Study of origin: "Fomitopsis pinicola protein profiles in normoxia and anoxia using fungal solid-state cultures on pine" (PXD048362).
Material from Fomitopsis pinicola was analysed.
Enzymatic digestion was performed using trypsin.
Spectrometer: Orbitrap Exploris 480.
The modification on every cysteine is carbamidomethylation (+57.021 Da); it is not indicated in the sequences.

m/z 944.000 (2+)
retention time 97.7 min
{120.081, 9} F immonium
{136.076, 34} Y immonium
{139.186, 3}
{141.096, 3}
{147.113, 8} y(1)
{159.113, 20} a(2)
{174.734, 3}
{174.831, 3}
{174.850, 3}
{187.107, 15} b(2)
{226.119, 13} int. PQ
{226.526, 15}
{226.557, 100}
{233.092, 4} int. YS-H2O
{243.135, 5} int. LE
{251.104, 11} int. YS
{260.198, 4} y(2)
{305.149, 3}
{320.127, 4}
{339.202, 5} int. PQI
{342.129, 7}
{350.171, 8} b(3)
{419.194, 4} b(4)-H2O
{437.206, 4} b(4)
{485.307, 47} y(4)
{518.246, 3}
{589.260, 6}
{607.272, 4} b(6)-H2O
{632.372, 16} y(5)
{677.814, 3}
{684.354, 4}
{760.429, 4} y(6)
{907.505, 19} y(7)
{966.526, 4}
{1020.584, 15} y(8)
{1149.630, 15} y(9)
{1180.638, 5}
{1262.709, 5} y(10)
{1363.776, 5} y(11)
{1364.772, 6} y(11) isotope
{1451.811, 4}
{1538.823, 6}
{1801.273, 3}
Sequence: SVYSSTLEIFQFPQIK
Estimated probability: 0.99
PTMs: none | Formula: C89H135N19O26 | Bond coverage: 13 of 15 | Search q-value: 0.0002 | Measured neutral mass: 1885.985 Da